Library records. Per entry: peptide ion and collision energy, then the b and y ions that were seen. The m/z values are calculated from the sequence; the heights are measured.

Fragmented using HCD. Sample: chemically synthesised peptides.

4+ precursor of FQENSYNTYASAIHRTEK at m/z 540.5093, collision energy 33
147.113  9 y1; 276.134  42 b2; 335.685  11 y5(2+);
377.203  6 y3; 392.227  10 y6(2+); 392.544  2 y10(3+);
405.177  18 b3; 427.746  11 y7(2+); 471.262  44 y8(2+);
506.780  100 y9(2+); 519.220  13 b4; 533.304  19 y4;
588.312  54 y10(2+); 606.252  42 b5; 638.836  45 y11(2+);
670.363  56 y5; 695.857  54 y12(2+); 777.389  3 y13(2+);
783.447  21 y6; 854.484  15 y7; 883.358  2 b7;
941.516  30 y8; 984.406  2 b8; 1012.553  26 y9;
1175.617  6 y10

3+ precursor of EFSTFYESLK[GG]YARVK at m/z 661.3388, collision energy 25
147.113  4 y1; 246.181  3 y2; 277.118  12 b2;
318.695  1 y5(2+); 364.150  1 b3; 402.282  4 y3;
439.764  5 y6(2+); 473.319  5 y4; 496.306  3 y7(2+);
539.822  14 y8(2+); 604.343  25 y9(2+); 636.383  12 y5;
685.875  100 y10(2+); 759.409  84 y11(2+); 809.933  37 y12(2+);
853.449  70 y13(2+); 878.521  6 y6; 926.983  3 y14(2+);
991.605  1 y7; 1078.637  5 y8; 1207.679  2 y9

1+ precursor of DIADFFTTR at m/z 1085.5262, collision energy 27
175.119  14 y1; 229.118  2 b2; 276.167  3 y2;
377.214  3 y3; 415.182  6 b4; 524.283  3 y4;
562.251  7 b5; 671.351  100 y5; 709.319  6 b6;
786.378  3 y6; 810.367  3 b7; 857.415  2 y7;
911.415  2 b8; 970.499  54 y8

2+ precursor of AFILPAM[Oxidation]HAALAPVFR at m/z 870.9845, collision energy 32
175.119  10 y1; 219.113  100 b2; 322.187  3 y2;
332.197  99 b3; 445.281  7 b4; 491.285  11 y9(2+);
518.309  30 y4; 564.803  8 y10(2+); 589.346  25 y5;
600.321  8 y11(2+); 648.848  85 y12(2+); 702.430  20 y6;
705.390  30 y13(2+); 761.932  3 y14(2+); 773.467  41 y7;
844.504  42 y8; 968.502  1 b9; 981.563  44 y9;
1039.539  3 b10; 1128.598  6 y10; 1152.623  1 b11;
1199.635  4 y11; 1223.661  3 b12; 1296.688  76 y12;
1522.856  1 y14

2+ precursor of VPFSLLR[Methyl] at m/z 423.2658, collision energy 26
189.135  2 y1; 197.128  6 b2; 302.219  2 y2;
325.205  1 y5(2+); 373.732  100 y6(2+); 415.303  3 y3;
502.335  25 y4; 649.403  31 y5; 746.456  13 y6